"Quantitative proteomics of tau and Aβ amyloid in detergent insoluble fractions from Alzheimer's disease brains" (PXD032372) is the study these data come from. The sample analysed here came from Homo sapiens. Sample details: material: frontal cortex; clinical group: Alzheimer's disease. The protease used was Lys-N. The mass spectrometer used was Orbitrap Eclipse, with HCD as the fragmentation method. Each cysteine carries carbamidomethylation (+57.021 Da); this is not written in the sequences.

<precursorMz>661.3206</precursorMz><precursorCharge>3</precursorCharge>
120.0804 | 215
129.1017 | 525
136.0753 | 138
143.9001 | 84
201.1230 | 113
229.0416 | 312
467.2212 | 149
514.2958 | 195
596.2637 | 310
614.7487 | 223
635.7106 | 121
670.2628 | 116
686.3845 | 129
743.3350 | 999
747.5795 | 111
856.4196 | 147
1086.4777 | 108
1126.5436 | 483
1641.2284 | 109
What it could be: {"KTVQGPPTSDDIFEREY": "probable"}
Modifications: none
Chemical formula: C87H132N22O31
Error: -1.5 ppm
Explained intensity: 62%
Bond coverage: 6 of 16
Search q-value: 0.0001
Protein's organism: Homo sapiens
Residues the ladder does not order: K1-G5, P6-S9, R15-Y17
Fragment matches:
y(5) 743.3350
b(11) 1126.5436
y(4) 596.2637
immonium F 120.0804
b(5) 514.2958
y(3) 467.2212
y(6) 856.4196
immonium Y 136.0753
TV internal 201.1230
y(8) 1086.4777